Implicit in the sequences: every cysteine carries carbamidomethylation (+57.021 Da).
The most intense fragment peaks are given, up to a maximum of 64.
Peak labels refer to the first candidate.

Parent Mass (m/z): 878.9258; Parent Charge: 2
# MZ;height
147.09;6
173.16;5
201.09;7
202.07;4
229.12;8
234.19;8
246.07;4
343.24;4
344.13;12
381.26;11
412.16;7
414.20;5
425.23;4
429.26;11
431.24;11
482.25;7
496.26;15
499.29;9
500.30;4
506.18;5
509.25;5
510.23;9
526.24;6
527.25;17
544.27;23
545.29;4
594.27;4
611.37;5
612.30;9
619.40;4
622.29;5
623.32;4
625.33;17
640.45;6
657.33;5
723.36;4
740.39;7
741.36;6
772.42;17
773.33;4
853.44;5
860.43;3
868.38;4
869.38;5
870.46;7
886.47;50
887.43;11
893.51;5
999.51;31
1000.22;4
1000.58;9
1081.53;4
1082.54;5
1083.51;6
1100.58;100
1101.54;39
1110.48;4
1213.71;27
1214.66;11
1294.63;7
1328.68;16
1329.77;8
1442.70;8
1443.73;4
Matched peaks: 147.09 y1, 173.16 a2, 201.09 b2, 234.19 y2, 381.26 y3, 412.16 b4-NH3, 429.26 b4, 496.26 y4, 526.24 b5-H2O, 527.25 b5-NH3, 544.27 b5, 545.29 b5 M+1, 625.33 y5, 640.45 b6-NH3, 657.33 b6, 740.39 b7-H2O, 772.42 y6, 773.33 y6 M+1, 853.44 b8-H2O, 868.38 y7-H2O, 869.38 y7-NH3, 886.47 y7, 887.43 y7 M+1, 999.51 y8, 1082.54 y9-H2O, 1083.51 y9-NH3, 1100.58 y9, 1101.54 y9 M+1, 1213.71 y10, 1214.66 y10 M+1, 1328.68 y11, 1329.77 y11 M+1, 1442.70 y12, 1443.73 y12 M+1
Best match: LSNNDITINFEDFSK (99%)
Mods: none | Molecular formula: C77H117N19O28 | Calculated monoisotopic mass: 1755.8315 Da | Error: +3.1 ppm | Backbone bonds with an ion: 13 of 14 | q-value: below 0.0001 | From protein: Glutamine--fructose-6-phosphate aminotransferase [isomerizing] (Nmar_0323, A9A435) | Neutral mass: 1755.837 Da

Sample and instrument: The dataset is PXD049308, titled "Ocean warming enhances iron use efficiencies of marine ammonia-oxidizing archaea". Sample species: Nitrosopumilus maritimus SCM1. Proteolysis: trypsin. Source instrument: Orbitrap Fusion. Fragment masses are of low resolution, good to about 0.5 m/z.